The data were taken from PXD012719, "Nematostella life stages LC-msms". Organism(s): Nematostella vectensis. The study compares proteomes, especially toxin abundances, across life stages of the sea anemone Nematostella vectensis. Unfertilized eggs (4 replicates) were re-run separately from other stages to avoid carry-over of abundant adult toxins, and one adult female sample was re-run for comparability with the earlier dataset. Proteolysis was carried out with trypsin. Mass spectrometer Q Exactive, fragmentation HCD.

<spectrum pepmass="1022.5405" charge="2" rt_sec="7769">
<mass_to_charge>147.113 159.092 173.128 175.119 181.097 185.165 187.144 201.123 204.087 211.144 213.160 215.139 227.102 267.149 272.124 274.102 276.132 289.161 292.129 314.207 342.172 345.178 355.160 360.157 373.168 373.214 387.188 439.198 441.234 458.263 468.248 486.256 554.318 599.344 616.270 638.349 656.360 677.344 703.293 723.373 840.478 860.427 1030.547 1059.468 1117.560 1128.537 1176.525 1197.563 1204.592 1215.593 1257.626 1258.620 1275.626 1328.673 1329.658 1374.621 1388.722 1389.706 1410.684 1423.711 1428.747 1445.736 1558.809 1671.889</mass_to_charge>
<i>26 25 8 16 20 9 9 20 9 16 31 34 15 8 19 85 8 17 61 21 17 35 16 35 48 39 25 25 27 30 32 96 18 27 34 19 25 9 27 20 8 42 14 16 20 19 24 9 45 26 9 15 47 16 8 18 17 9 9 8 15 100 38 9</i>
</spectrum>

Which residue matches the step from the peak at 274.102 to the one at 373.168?
The interval measures 99.066 and matches valine (V), residue mass 99.068.

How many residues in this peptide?
Length: 21 residues.

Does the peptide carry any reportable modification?
Modifications to report: none.

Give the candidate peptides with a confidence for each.
TGDVLIGLASSGIHSNGFSLV
Chance of being right: 99%

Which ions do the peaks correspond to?
ion	m/z
int SL-CO	173.128
int SL	201.123
y2-H2O	213.160
int GDV	272.124
b3	274.102
int GFS	292.129
a4	345.178
b4-H2O	355.160
b4	373.168
b5-H2O	468.248
b5	486.256
b6	599.344
b7-H2O	638.349
b7	656.360
y7	723.373
b9	840.478
y8	860.427
y10	1030.547
y11	1117.560
y12	1204.592
y13-H2O	1257.626
y13-NH3	1258.620
y13	1275.626
y14	1388.722
y15	1445.736
y16	1558.809
y17	1671.889

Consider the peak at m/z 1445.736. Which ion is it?
m/z 1445.736 is assigned as y15, that is, the last 15 residues (GLASSGIHSNGFSLV), charge 1+.

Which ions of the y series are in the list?
y7, y8, y10, y11, y12, y13, y14, y15, y16 and y17.